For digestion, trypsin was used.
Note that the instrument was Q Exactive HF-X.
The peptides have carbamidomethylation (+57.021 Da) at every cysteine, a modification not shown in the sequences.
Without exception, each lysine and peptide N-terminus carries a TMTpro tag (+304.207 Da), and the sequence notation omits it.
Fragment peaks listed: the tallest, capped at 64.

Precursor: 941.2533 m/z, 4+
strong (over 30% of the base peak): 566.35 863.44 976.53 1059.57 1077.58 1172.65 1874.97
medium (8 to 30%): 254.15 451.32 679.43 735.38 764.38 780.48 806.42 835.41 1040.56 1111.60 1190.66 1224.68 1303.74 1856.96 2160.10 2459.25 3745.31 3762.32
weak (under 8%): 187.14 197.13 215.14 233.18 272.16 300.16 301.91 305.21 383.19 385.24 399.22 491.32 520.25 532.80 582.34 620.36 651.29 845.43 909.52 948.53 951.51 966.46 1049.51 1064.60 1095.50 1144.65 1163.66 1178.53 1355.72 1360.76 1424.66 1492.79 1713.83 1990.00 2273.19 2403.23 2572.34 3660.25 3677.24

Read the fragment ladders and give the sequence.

The uncharged mass of the precursor at m/z 941.2533 (4+) is 3760.984 Da.

y series read C-terminus first; origin at water plus a proton (19.018):
y1 451.32: +432.30 = K(+304.21)
y2 566.35: +115.03 = D
y3 679.43: +113.08 = L/I
y4 780.48: +101.05 = T
y5 909.52: +129.04 = E
y6 1040.56: +131.04 = M
y7 1111.60: +71.04 = A
y8 1224.68: +113.08 = L/I
y9 1355.72: +131.04 = M
y10 1492.79: +137.07 = H
y? 1874.97: +382.18 = unidentified residues
y? 1990.00: +115.03 = D
y? 2160.10: +170.10 = a gap that may be A + V, or G + L/I (this step gives no order)
y? 2273.19: +113.09 = L/I
y? 2459.25: +186.06 = a gap that may be W, or A + D, or E + G (this step gives no order)
y? 2572.34: +113.09 = L/I
Gap between the last y ion and the whole peptide (MH+): 1189.65 = unidentified residues

b series, N-terminal end first, starting from the mass of a proton (1.007):
b2 491.32: +490.31 = a gap that may be S + V, after taking off the terminal +304.21 (this step gives no order)
b3 620.36: +129.04 = E
b4 735.38: +115.02 = D
b5 806.42: +71.04 = A
b6 863.44: +57.02 = G
b7 976.53: +113.09 = L/I
b8 1077.58: +101.05 = T
b9 1190.66: +113.08 = L/I
b10 1303.74: +113.08 = L/I
b11 1360.76: +57.02 = G

b 1360.76 plus y 2273.19 differs from the neutral mass plus two protons by 129.05 = E

Reading, N- to C-terminus: <gap 490.31>EDAGLTLLGEL<gap 170.10>D<gap 382.18>HMLAMETLDK (unresolved stretches are given as masses). Any L could be I.

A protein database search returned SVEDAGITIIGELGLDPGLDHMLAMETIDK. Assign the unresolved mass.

490.31: (tmtpro)-SV, 490.308 by calculation
170.10: GL, 170.106 by calculation
382.18: PGLD, 382.185 by calculation
Calculated mass 3760.976 Da; observed 3760.984 Da.

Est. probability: 99%
Assigned peaks: 187.14 = int. IT-CO, 197.13 = int. IT-H2O, 215.14 = int. IT, 254.15 = int. GIT-H2O, 272.16 = int. GIT, 300.16 = int. IGE, 305.21 = tag ion, 383.19 = int. GLDP, 385.24 = int. GITI, 399.22 = int. LGLD, 451.32 = y1, 491.32 = b2, 520.25 = int. PGLDH, 566.35 = y2, 620.36 = b3, 651.29 = int. PGLDHM, 679.43 = y3, 735.38 = b4, 780.48 = y4, 806.42 = b5, 845.43 = b6-H2O, 863.44 = b6, 909.52 = y5, 948.53 = a7, 976.53 = b7, 1040.56 = y6, 1059.57 = b8-H2O, 1077.58 = b8, 1111.60 = y7, 1172.65 = b9-H2O, 1190.66 = b9, 1224.68 = y8, 1303.74 = b10, 1355.72 = y9, 1360.76 = b11, 1492.79 = y10, 1856.96 = y14-H2O, 1874.97 = y14, 1990.00 = y15, 2160.10 = y17, 2273.19 = y18, 2459.25 = y20, 2572.34 = y21